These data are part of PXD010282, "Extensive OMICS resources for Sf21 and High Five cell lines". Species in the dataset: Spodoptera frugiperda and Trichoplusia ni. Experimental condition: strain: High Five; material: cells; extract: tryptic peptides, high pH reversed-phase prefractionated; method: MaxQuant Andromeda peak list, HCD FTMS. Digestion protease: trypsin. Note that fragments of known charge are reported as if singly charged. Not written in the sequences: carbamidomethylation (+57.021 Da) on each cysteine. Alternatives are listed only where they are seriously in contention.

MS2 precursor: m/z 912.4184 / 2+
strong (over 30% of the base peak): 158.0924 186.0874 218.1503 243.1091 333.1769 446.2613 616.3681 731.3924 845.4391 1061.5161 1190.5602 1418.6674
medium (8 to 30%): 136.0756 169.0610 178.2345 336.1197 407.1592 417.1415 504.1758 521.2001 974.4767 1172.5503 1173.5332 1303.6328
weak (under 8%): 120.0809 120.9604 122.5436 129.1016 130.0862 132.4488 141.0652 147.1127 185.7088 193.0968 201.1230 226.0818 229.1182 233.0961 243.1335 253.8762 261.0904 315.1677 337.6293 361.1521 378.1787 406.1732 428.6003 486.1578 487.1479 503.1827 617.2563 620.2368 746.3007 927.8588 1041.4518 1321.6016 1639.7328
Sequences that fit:
* NAGYDIESENN(deam)GIIDAK (near certain)
Mods: deamidation on N11
Formula: C76H118N20O32
Theoretical neutral mass: 1822.8221 Da
Error: +0.1 ppm
From protein: T-complex protein 1 subunit theta (LOC113498305, A0A7E5W0E1)
Location: 477-493
Residues whose order the peaks leave open: N1-A2, G12-I13
Labelled peaks: 129.10 = y1-H2O+, 130.09 = y1-NH3+, 136.08 = imm(Y), 147.11 = y1+, 158.09 = a2+, 169.06 = b2-NH3+, 186.09 = b2+, 201.12 = y2-NH3+, 218.15 = y2+, 226.08 = b3-NH3+, 229.12 = int(DI), 243.11 = b3+, 243.13 = int(IE), 315.17 = y3-H2O+, 333.18 = y3+, 336.12 = int(GYD), 378.18 = a4+, 406.17 = b4+, 407.16 = int(AGYD), 446.26 = y4+, 504.18 = b5-NH3+, 521.20 = b5+, 616.37 = y6+, 617.26 = b6-NH3+, 731.39 = y7+, 746.30 = b7-NH3+, 845.44 = y8+, 974.48 = y9+, 1061.52 = y10+, 1172.55 = y11-H2O+, 1173.53 = y11-NH3+, 1190.56 = y11+, 1303.63 = y12+, 1418.67 = y13+